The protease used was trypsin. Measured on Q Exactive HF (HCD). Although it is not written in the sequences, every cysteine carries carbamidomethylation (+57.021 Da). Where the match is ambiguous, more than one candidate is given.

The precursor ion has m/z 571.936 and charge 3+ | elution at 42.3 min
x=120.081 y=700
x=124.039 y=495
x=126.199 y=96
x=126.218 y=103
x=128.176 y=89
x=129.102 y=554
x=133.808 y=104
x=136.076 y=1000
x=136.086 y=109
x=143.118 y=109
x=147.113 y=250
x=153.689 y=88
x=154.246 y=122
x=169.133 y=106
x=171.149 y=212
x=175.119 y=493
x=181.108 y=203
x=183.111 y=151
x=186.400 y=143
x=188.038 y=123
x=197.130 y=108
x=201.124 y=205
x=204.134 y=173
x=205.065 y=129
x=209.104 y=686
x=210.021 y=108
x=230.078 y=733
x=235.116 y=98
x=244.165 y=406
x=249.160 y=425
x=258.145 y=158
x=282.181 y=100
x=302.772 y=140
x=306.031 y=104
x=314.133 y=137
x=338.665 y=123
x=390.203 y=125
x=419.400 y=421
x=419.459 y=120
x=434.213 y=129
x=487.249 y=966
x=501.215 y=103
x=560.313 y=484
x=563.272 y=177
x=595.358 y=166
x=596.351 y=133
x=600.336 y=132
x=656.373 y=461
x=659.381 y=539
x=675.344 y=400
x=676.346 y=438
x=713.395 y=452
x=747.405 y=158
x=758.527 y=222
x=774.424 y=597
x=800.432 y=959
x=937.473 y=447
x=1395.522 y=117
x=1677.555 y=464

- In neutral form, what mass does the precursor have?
  Computed: 1712.786 Da. Method: (m/z − 1.00728) × 3.

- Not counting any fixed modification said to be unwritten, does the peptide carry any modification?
  Yes, it bears oxidation on M6.

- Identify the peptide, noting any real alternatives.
  HAPQEM(ox)EQFLPGEGK, 99%

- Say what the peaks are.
  F immonium 120.081
y1-H2O 129.102
y1 147.113
a2 181.108
y2 204.134
b2 209.104
y4 390.203
b4 434.213
y5 487.249
y6 600.336
y7 747.405

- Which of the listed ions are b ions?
  b2 and b4.

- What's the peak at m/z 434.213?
  m/z 434.213 is labelled b4, which refers to the first 4 residues (HAPQ), charge 1+.

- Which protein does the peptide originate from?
  Proton-coupled amino acid transporter-like protein pathetic (path, Q9VT04), residues 11 to 25.

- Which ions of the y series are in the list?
  y1, y2, y4, y5, y6 and y7.